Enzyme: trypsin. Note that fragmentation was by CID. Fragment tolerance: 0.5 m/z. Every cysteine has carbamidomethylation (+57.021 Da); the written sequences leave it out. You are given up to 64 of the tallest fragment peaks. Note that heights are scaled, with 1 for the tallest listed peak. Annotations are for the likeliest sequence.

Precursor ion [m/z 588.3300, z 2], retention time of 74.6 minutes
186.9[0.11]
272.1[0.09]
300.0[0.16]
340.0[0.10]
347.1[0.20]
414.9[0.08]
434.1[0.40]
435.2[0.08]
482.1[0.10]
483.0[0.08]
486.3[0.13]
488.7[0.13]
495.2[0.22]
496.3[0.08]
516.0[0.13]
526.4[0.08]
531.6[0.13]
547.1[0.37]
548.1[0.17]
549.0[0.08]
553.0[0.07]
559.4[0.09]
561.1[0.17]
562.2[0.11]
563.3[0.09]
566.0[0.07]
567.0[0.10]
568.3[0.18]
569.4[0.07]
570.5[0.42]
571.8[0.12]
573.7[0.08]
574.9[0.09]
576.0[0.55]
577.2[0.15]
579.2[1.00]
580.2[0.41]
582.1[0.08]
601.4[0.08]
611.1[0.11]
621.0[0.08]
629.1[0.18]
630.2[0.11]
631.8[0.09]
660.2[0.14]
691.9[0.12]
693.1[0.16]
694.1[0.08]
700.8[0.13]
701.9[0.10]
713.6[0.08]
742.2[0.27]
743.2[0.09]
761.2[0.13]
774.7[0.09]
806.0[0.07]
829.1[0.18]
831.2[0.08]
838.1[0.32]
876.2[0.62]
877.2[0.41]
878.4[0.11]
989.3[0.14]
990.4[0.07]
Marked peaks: 347.1 y3 +SIK, 434.1 y4 +S, 547.1 y5 +I, 660.2 y6 +I, 761.2 y7 +T, 876.2 y8 +D, 989.3 y9 +I, 495.2 y9++, 186.9 b2 +DA, 300.0 b3 +I, 414.9 b4 +D, 516.0 b5 +T, 629.1 b6 +I, 742.2 b7 +I, 829.1 b8 +S, 611.1 b6-H2O, 272.1 a3, 579.2 precursor-H2O++, 435.2 y4 isotope, 548.1 y5 isotope, 743.2 b7 isotope, 877.2 y8 isotope, 990.4 y9 isotope
Shortlist:
#1 DAIDTIISSIK - 0.99
PTMs: none | Error: +0.8 ppm | Backbone bonds with an ion: 7 of 10 | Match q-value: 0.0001 | Neutral mass: 1174.645 Da | Residues whose order the peaks leave open: D1-A2, S9-K11